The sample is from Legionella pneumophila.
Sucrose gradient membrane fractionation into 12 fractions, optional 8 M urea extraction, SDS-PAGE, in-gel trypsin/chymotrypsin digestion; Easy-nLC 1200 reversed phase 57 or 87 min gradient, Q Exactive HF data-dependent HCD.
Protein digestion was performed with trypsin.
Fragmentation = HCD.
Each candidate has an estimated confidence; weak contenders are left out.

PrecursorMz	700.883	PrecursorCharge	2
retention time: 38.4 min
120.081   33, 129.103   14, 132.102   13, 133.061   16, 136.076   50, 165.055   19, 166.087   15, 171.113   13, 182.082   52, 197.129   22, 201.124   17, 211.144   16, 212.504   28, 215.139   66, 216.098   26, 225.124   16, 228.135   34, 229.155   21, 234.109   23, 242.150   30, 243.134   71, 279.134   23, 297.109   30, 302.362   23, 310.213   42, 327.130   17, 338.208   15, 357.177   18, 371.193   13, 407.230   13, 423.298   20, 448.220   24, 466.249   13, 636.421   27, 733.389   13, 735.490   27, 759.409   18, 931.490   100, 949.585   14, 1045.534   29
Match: ELLNPTTAIWDK
Posterior probability: 75%
Competing matches: anything else (prob. 25%)
Fragment matches: 448.220 = y3; 733.389 = y6; 931.490 = y8; 466.249 = y8^2+; 1045.534 = y9; 243.134 = b2; 129.103 = y1-H2O; 225.124 = b2-H2O; 338.208 = b3-H2O; 215.139 = a2; 371.193 = int PTTA